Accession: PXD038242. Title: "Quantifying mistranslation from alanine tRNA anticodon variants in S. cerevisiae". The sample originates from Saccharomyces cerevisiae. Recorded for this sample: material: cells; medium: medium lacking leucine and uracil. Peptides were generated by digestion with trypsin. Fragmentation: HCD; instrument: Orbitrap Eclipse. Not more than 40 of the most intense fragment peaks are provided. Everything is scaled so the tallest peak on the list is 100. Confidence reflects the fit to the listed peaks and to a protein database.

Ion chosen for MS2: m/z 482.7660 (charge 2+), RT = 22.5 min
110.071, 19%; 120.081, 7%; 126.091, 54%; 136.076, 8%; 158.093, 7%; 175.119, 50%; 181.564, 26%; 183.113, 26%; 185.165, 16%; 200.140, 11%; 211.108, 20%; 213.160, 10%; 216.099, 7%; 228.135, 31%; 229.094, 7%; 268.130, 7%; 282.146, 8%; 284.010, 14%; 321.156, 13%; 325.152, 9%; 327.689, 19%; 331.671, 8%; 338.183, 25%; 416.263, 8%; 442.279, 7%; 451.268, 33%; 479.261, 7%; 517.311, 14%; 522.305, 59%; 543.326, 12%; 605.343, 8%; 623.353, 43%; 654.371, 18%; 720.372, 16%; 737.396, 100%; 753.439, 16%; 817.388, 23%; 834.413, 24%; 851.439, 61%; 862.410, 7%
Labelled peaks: 175.119 [y1] | 338.183 [y2] | 451.268 [y3] | 522.305 [y4] | 623.353 [y5] | 737.396 [y6] | 851.439 [y7] | 228.135 [b2] | 158.093 [y1-NH3] | 321.156 [y2-NH3] | 605.343 [y5-H2O] | 720.372 [y6-NH3] | 834.413 [y7-NH3] | 211.108 [b2-NH3] | 325.152 [b3-NH3] | 200.140 [a2] | 216.099 [internal NT] | 229.094 [internal NN] | 136.076 [imm(Y)]
ID: LNNTAIYR
Reliability: 99%
Alternative assignments: nothing close
PTMs: none
Theoretical neutral mass: 963.5138 Da
Error: +3.8 ppm
Share of listed intensity explained: 62%
Backbone bonds with an ion: 7 of 7
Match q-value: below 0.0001
Organism: Saccharomyces cerevisiae
Order taken from the database: none